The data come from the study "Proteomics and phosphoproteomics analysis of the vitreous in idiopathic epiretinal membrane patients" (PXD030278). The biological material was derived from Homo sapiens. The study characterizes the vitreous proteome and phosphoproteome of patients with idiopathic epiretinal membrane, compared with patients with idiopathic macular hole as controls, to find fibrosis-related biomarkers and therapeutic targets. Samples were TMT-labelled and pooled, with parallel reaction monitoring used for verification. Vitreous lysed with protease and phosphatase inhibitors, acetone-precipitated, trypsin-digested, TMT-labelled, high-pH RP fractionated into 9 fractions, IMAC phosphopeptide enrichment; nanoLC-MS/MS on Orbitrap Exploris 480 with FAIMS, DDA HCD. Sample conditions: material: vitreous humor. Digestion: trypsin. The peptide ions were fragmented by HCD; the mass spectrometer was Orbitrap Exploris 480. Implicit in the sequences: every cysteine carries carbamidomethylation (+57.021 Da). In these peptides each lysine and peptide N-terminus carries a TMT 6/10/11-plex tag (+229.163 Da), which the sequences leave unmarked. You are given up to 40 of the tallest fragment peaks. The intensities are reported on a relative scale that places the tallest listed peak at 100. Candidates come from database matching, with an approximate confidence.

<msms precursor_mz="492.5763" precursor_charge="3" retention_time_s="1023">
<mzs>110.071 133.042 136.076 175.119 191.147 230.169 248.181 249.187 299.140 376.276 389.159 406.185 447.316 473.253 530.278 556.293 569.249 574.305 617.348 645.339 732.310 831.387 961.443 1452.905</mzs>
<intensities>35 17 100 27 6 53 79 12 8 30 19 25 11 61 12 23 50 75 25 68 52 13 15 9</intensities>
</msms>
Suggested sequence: AGDTAVYYCAR, confident
Theoretical neutral mass: 1474.7078 Da | Share of listed intensity explained: 74% | Backbone bonds with an ion: 7 of 10 | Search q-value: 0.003 | From protein: Immunoglobulin heavy variable 3-13 (IGHV3-13, P01766) | Species: Homo sapiens | Order taken from the database: A1-D3, C9-A10
Ion assignments: 133.042 is imm(C(cam)) | 136.076 is imm(Y) | 175.119 is y1 | 230.169 is cleaved tag | 389.159 is y3-NH3 | 406.185 is y3 | 473.253 is b3 | 556.293 is b4-H2O | 569.249 is y4 | 574.305 is b4 | 617.348 is a5 | 645.339 is b5 | 732.310 is y5 | 831.387 is y6